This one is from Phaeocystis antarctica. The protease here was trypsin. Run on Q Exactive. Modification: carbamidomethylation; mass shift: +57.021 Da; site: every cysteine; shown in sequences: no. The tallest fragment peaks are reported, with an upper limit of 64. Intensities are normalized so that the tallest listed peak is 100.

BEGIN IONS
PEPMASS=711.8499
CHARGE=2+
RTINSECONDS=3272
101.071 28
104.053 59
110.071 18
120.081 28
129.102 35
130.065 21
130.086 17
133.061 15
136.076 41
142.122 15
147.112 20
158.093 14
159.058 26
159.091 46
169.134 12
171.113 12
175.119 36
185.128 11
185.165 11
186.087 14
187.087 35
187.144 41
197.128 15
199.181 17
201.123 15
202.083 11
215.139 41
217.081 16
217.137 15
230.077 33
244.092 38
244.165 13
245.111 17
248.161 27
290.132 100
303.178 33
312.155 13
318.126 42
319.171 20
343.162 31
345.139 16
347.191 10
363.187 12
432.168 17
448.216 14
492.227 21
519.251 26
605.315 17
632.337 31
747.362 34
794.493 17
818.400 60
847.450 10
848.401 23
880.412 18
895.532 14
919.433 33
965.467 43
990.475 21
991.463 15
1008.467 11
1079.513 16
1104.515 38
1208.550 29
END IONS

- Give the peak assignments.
  101.071 immonium Q | 120.081 immonium F | 158.093 y1-NH3 | 175.119 y1 | 187.144 a2 | 197.128 b2-H2O | 215.139 b2 | 312.155 b3-H2O | 319.171 y3 | 345.139 internal-TDQ | 448.216 y4 | 519.251 y5 | 632.337 y6 | 747.362 y7 | 818.400 y8 | 965.467 y9 | 1104.515 b10 | 1208.550 y11

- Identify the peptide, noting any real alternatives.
  ITDQFADLAEGSR - near certain, 99%

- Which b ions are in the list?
  b2 and b10.